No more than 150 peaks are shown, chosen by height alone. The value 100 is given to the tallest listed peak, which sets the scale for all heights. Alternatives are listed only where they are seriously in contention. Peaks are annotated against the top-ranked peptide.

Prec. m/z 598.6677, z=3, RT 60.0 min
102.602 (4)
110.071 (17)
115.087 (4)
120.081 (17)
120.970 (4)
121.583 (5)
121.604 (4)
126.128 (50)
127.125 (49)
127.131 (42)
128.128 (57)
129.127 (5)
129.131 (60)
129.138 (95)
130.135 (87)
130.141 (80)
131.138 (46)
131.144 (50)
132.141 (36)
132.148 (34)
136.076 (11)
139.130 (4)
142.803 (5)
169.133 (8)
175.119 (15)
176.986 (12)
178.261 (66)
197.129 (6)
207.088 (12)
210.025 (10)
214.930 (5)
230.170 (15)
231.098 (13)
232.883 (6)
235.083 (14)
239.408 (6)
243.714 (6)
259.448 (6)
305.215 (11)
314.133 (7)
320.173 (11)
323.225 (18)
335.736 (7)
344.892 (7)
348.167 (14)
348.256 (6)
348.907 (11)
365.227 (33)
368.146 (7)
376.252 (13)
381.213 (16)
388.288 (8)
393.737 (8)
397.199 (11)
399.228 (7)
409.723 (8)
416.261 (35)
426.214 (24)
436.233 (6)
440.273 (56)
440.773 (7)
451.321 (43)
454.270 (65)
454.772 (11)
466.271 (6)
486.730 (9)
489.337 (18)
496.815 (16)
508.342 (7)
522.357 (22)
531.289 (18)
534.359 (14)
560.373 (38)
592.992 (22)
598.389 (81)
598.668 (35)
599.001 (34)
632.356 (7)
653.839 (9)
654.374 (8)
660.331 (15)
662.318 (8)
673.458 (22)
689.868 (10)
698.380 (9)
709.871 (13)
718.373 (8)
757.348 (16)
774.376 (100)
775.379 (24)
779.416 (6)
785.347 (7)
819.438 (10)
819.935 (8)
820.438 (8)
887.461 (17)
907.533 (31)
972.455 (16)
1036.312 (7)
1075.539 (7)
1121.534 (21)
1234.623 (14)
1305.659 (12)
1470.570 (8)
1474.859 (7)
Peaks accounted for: 175.119 = y1; 416.261 = y3; 531.289 = y4; 660.331 = y5; 774.376 = y6; 887.461 = y7; 1121.534 = y9; 1234.623 = y10; 1305.659 = y11; 709.871 = y12²⁺; 376.252 = b1; 489.337 = b2; 560.373 = b3; 673.458 = b4; 907.533 = b6; 454.270 = b6²⁺; 632.356 = b9²⁺; 689.868 = b10²⁺; 757.348 = y6-NH3; 348.256 = a1; 592.992 = precursor-NH3³⁺; 598.668 = precursor³⁺; 207.088 = int D[-18.0106]H-CO; 235.083 = int D[-18.0106]H; 348.167 = int ID[-18.0106]H; 110.071 = H immonium; 305.215 = cleaved tag; 126.128 = reporter; 127.125 = reporter; 127.131 = reporter; 128.128 = reporter; 129.127 = reporter; 129.131 = reporter; 129.138 = reporter; 130.135 = reporter; 130.141 = reporter; 131.138 = reporter; 131.144 = reporter; 132.141 = reporter; 132.148 = reporter; 454.772 = b6²⁺ iso1; 599.001 = precursor³⁺ iso1; 775.379 = y6 iso1
Top candidate: [+304.2071]-ALAID[-18.0106]HLNEDQLR
Est. probability: 90%
Formula: C72[13C]7H129N21[15N]2O24 | Calculated monoisotopic mass: 1792.9756 Da | Bond coverage: 10 of 12 | Protein's organism: Mus musculus | Observed mass: 1792.981 Da | Residues whose order the peaks leave open: D5-H6, Q11-L12

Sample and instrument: The sample was obtained from Mus musculus. The sample: material: heart. Peptides were generated by digestion with trypsin. Mass spectrometer Orbitrap Fusion Lumos, fragmentation HCD.